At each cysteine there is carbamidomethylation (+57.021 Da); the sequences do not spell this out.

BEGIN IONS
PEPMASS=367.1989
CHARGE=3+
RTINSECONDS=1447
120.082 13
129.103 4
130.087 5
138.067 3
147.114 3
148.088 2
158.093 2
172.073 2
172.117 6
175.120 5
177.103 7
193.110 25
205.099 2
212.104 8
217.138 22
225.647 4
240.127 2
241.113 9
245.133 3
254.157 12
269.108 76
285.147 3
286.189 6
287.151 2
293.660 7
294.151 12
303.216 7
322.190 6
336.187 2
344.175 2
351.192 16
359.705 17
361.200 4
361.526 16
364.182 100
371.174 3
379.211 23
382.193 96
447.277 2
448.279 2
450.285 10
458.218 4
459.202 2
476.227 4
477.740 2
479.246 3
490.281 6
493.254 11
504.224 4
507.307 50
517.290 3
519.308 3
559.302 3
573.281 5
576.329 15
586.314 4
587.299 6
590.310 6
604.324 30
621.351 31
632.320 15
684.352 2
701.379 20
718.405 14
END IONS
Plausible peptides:
1. HMLPNGFRK: 99%
Chemical formula: C49H78N16O11S; Error: -0.7 ppm; Share of listed intensity explained: 75%; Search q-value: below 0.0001; Organism: Trichoplusia ni; Observed mass: 1098.575 Da; Residues the ladder does not order: H1-M2
Ions assigned: 364.182 -> b3-H2O; 382.193 -> b3; 269.108 -> b2; 507.307 -> y4; 621.351 -> y5; 604.324 -> y5-NH3; 217.138 -> ML-CO internal; 701.379 -> y6-NH3; 359.705 -> y6^2; 361.526 -> prec-NH3^3; 351.192 -> y6-NH3^2; 718.405 -> y6; 120.082 -> imm. F; 254.157 -> y4^2; 450.285 -> y3; 241.113 -> a2; 212.104 -> PN internal; 303.216 -> y2; 177.103 -> GF-CO internal; 490.281 -> y4-NH3; 286.189 -> y2-NH3; 130.087 -> y1-NH3; 129.103 -> y1-H2O; 361.200 -> prec-H2O^3; 225.647 -> y3^2; 245.133 -> ML internal; 147.114 -> y1; 479.246 -> b4; 205.099 -> GF internal; 172.073 -> NG internal; 240.127 -> b4^2

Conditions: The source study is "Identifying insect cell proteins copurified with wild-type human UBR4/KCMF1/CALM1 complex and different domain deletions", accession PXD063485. The sample was taken from Trichoplusia ni. Sample details: strain: High Five cells; material: purified recombinant human UBR4/KCMF1/CALM1 complex with copurified insect proteins; extract: HisTrap affinity and size-exclusion purification. Proteolysis was carried out with trypsin. MS instrument: Orbitrap Exploris 480 | fragmentation: HCD.